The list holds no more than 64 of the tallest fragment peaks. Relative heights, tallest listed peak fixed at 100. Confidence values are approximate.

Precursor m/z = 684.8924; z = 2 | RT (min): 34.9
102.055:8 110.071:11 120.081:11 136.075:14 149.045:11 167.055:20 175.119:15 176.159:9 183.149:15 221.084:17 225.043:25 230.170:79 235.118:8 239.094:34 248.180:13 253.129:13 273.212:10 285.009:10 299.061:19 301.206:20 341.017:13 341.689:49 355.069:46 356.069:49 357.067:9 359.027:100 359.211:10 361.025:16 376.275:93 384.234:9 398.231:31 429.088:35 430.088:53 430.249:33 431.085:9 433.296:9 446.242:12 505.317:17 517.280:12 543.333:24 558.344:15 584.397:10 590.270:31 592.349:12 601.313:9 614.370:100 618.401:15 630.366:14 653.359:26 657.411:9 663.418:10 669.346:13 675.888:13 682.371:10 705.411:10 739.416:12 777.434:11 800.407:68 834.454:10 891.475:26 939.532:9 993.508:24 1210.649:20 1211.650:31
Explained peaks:
imm. F	120.081
cleaved tag	230.170
a1	273.212
b1	301.206
y1	376.275
b2	430.249
b3	517.280
y3	592.349
b4	630.366
precursor-H2O(2+)	675.888
y4	739.416
b5	777.434
y6	939.532
b7	993.508
Candidates, best first:
1) (tmt)-AQ(deam)SLFTDK(tmt) (0.99)
Formula: C56[13C]8H103N11[15N]2O19
Bonds covered: 6 of 7
Protein's organism: Oceanidesulfovibrio marinus

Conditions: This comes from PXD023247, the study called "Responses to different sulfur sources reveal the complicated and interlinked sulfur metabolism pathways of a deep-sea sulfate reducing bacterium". Sample species: Oceanidesulfovibrio marinus. The sample: run type: fraction series; strain: CS1; material: cells. The proteins had been digested by trypsin. MS2 spectra: HCD, acquired on Q Exactive Plus.